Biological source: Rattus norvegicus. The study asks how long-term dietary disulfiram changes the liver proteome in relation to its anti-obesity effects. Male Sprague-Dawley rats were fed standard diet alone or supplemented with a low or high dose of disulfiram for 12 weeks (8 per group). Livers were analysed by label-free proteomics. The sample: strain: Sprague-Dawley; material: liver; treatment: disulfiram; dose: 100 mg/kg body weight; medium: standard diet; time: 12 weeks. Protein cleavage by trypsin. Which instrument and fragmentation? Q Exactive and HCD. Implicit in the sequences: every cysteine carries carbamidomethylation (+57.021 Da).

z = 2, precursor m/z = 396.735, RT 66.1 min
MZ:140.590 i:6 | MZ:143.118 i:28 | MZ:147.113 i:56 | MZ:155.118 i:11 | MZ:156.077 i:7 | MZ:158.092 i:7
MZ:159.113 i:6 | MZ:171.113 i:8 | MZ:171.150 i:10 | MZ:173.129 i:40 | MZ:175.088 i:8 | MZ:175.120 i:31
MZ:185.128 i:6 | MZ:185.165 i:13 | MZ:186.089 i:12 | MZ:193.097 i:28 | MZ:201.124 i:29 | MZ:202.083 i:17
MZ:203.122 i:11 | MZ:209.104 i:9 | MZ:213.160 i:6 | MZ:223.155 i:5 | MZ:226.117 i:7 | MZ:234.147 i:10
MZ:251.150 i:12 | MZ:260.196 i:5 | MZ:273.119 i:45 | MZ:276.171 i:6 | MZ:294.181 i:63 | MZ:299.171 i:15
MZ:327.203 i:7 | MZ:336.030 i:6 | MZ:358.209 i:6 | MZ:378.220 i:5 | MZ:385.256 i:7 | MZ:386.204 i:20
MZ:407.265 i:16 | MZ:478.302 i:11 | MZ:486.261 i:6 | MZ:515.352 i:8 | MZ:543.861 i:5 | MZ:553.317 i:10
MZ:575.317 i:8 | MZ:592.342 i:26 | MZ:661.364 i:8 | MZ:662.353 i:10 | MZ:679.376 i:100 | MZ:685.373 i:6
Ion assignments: y1 +K (147.11) | y2 +F (294.18) | y3 +L (407.27) | y4 +A (478.30) | y5 +N (592.34) | y6 +S (679.38) | b2 +LS (201.12) | b4 +NA (386.20) | y2-H2O (276.17) | y5-NH3 (575.32) | y6-H2O (661.36) | y6-NH3 (662.35) | a2 (173.13) | a4 (358.21) | internal NA-CO (158.09) | internal AL (185.13) | internal NA (186.09) | internal SN (202.08) | internal SNA (273.12) | internal NAL (299.17)
Likeliest peptide: LSNALFK
Estimated confidence: very strong, 99%
Calculated mass: 791.4541 Da
Explained intensity: 64%
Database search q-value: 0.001
From protein: Poly [ADP-ribose] polymerase (Parp14, F1LZ05)
Species: Rattus norvegicus
Measured neutral mass: 791.455 Da
Order not fixed by the main ion series: none